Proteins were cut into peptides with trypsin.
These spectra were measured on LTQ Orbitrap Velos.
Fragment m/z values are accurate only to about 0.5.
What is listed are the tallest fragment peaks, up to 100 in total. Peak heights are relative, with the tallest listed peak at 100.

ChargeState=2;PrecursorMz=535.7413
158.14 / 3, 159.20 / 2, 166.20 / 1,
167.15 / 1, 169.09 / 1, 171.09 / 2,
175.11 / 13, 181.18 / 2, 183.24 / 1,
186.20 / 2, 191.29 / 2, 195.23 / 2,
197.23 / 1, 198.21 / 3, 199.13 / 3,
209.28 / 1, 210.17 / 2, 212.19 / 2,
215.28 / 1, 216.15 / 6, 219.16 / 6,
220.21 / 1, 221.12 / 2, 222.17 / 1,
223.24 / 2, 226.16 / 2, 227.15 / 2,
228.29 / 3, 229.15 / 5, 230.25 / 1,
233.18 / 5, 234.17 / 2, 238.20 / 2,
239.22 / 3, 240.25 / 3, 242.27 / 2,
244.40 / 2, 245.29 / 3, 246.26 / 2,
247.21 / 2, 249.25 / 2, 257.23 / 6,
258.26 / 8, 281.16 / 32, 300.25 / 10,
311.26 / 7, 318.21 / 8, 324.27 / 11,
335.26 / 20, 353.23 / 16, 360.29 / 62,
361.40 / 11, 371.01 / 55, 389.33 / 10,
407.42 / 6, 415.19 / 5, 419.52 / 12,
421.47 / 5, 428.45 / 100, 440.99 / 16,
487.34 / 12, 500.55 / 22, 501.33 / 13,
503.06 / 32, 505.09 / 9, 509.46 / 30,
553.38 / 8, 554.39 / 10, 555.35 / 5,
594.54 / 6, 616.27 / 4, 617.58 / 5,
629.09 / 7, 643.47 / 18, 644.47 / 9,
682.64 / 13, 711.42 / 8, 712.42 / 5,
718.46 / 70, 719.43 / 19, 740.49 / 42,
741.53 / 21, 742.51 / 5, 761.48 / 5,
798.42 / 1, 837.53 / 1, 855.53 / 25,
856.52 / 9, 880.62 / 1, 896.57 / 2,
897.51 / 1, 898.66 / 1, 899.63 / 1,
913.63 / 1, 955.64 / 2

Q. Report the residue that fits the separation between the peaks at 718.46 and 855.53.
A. The residue mass of histidine (H) is 137.06, which matches the gap of 137.07.

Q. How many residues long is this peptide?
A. 9 residues.

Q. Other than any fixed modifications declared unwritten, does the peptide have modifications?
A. No.

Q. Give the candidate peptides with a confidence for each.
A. SQHWGDGQR
Confidence: 0.85
Other possibilities: none found

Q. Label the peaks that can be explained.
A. 158.14 (y1-NH3), 175.11 (y1), 198.21 (b2-H2O), 199.13 (b2-NH3), 216.15 (b2), 238.20 (y4 2+), 335.26 (b3-H2O), 353.23 (b3), 360.29 (y3), 361.40 (y3 M+1), 428.45 (y7 2+), 711.42 (b6), 718.46 (y6), 719.43 (y6 M+1), 855.53 (y7), 856.52 (y7 M+1)

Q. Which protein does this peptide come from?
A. Trinucleotide repeat-containing gene 6C protein (TNRC6C, Q9HCJ0), residues 789 to 797.

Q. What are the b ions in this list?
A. b2, b3 and b6.

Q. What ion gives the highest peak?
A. That peak, m/z 428.45, is y7 2+: the last 7 residues (HWGDGQR), charge 2+.